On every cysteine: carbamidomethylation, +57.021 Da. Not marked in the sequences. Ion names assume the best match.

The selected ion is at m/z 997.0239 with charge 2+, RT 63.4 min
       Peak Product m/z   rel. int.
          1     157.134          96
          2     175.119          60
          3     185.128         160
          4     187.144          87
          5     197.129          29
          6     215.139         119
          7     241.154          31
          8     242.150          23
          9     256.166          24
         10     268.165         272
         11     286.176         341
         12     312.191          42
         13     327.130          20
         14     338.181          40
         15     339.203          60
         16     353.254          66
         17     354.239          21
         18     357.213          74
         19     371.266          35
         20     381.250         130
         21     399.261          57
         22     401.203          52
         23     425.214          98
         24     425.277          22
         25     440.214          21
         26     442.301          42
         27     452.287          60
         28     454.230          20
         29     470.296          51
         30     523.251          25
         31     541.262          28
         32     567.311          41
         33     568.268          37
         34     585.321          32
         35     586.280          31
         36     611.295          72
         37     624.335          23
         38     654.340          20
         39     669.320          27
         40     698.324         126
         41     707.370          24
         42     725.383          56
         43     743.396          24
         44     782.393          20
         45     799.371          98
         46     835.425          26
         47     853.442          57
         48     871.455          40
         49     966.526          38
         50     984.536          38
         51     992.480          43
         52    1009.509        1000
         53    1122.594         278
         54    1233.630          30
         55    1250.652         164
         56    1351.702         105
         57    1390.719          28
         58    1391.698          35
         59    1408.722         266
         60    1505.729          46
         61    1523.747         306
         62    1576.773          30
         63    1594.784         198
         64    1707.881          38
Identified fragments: y1 = 175.119, y2 = 338.181, y3 = 425.214, y4 = 611.295, y5 = 698.324, y6 = 799.371, y8 = 1009.509, y9 = 1122.594, y10 = 1250.652, y11 = 1351.702, y12 = 1408.722, y13 = 1523.747, y14 = 1594.784, y15 = 1707.881, b2 = 185.128, b3 = 286.176, b4 = 399.261, b5 = 470.296, b6 = 585.321, b8 = 743.396, b9 = 871.455, b10 = 984.536, y8-NH3 = 992.480, y10-NH3 = 1233.630, y12-H2O = 1390.719, y12-NH3 = 1391.698, y13-H2O = 1505.729, y14-H2O = 1576.773, b3-H2O = 268.165, b4-H2O = 381.250, b5-H2O = 452.287, b6-H2O = 567.311, b7-H2O = 624.335, b8-H2O = 725.383, b9-H2O = 853.442, b10-H2O = 966.526, a2 = 157.134, a4 = 371.266, a5 = 442.301, internal LT-CO = 187.144, internal LT-H2O = 197.129, internal LT = 215.139, internal QL = 242.150, internal PLT = 312.191, internal QLP = 339.203, internal TLAD = 401.203, internal LPLT = 425.277
Proposed peptide: ALTLADGTQLPLTSWSYR
ID confidence: 99%
Other contenders: none found
Modifications: none | Molecular formula: C90H141N23O28 | Share of listed intensity explained: 91% | Backbone bonds with an ion: 15 of 17 | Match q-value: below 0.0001 | Protein match: Sialic acid-specific 9-O-acetylesterase (CCNA_03151, A0A0H3CCH7) | Measured neutral mass: 1992.033 Da | Stretches of unproven order: A1-L2, P11-L12

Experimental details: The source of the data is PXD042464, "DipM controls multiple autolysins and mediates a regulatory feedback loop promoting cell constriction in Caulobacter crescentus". Source species: Caulobacter vibrioides. Peptides were generated by digestion with trypsin. MS instrument: Q Exactive Plus | fragmentation: HCD.